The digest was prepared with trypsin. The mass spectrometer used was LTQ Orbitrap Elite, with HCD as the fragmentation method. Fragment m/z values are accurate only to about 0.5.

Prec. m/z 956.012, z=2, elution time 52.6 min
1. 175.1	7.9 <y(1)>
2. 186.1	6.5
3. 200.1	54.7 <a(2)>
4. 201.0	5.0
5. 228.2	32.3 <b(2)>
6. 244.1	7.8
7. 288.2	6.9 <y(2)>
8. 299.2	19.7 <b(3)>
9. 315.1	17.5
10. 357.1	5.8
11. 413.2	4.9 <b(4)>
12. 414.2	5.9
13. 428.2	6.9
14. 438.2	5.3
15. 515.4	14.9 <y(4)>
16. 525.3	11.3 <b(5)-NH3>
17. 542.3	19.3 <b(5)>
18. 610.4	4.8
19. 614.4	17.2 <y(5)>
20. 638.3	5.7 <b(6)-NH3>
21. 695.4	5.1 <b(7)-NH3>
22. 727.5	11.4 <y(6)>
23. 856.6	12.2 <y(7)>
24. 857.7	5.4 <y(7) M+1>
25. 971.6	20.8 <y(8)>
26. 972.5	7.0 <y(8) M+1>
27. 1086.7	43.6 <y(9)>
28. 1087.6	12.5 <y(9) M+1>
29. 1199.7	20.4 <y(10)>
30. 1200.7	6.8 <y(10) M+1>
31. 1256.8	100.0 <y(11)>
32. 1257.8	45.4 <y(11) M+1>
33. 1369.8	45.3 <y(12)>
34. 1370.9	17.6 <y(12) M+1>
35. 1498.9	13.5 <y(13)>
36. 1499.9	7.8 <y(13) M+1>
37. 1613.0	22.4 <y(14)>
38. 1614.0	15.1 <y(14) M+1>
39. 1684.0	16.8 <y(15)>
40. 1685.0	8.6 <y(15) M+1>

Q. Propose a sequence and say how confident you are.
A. NIANELGLDDEIVNLIR (very strong, 99%)

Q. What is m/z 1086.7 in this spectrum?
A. The signal at m/z 1086.7 corresponds to y(9), namely the last 9 residues (DDEIVNLIR), charge 1+.

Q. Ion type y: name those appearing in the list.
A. y1, y2, y4, y5, y6, y7, y8, y9, y10, y11, y12, y13, y14 and y15.

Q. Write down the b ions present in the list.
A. b2, b3, b4 and b5.

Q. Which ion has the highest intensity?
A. Identity of m/z 1256.8: y(11) - the last 11 residues (GLDDEIVNLIR), charge 1+.